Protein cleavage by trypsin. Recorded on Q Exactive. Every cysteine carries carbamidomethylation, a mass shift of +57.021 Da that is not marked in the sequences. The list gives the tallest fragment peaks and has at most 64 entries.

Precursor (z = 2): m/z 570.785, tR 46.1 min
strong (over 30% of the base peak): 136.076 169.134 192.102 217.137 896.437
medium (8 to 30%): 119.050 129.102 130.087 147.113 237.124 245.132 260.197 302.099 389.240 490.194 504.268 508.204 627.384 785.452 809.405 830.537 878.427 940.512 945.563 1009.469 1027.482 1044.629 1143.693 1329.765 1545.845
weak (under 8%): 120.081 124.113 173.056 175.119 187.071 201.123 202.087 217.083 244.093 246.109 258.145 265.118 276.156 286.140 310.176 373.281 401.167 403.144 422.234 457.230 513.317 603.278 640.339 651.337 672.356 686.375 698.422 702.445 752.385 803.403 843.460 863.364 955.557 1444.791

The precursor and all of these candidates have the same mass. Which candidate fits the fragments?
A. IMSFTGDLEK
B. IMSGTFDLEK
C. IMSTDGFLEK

Answer: B
b and y ions matched: 8 for A, 10 for B and 7 for C.

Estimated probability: 0.99
Ions assigned:
| m/z | ion |
|---|---|
| 120.081 | imm F |
| 129.102 | y(1)-H2O |
| 130.087 | y(1)-NH3 |
| 147.113 | y(1) |
| 217.137 | a(2) |
| 245.132 | b(2) |
| 246.109 | internal-SGT |
| 258.145 | y(2)-H2O |
| 276.156 | y(2) |
| 389.240 | y(3) |
| 504.268 | y(4) |
| 651.337 | y(5) |
| 752.385 | y(6) |
| 809.405 | y(7) |
| 878.427 | y(8)-H2O |
| 896.437 | y(8) |
| 1009.469 | y(9)-H2O |
| 1027.482 | y(9) |
Probably co-isolated: YTDGEVVDKESLILK/3 at m/z 570.31, with y(2) 260.197, b(2) 265.118, y(3) 373.281, y(6) 702.445, y(7) 830.537, y(8) 945.563, y(9) 1044.629, y(10) 1143.693, y(12) 1329.765, y(13) 1444.791, y(14) 1545.845